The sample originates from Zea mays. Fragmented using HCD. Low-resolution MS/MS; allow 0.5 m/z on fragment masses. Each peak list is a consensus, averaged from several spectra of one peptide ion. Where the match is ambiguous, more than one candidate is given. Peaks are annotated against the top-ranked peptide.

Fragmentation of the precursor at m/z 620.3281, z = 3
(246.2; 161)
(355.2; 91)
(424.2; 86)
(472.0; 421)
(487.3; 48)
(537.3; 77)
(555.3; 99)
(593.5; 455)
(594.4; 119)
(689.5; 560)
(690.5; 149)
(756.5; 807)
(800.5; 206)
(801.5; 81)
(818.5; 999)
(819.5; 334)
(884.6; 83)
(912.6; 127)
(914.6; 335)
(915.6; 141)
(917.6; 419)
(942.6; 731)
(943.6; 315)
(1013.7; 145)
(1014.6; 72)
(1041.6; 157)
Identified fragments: [(246.2, "y2"), (472.0, "b7²⁺"), (593.5, "b5"), (594.4, "b5 M+1"), (689.5, "y7"), (690.5, "y7 M+1"), (756.5, "b6"), (800.5, "y8-H2O"), (801.5, "y8-H2O M+1"), (818.5, "y8"), (819.5, "y8 M+1"), (914.6, "a7"), (917.6, "y9"), (942.6, "b7"), (943.6, "b7 M+1"), (1013.7, "a8"), (1041.6, "b8")]
Likeliest peptide: LRPPEYWVEADGSIVK, fairly confident
Molecular formula: C86H131N21O25
Calculated monoisotopic mass: 1857.9625 Da
Bond coverage: 6 of 15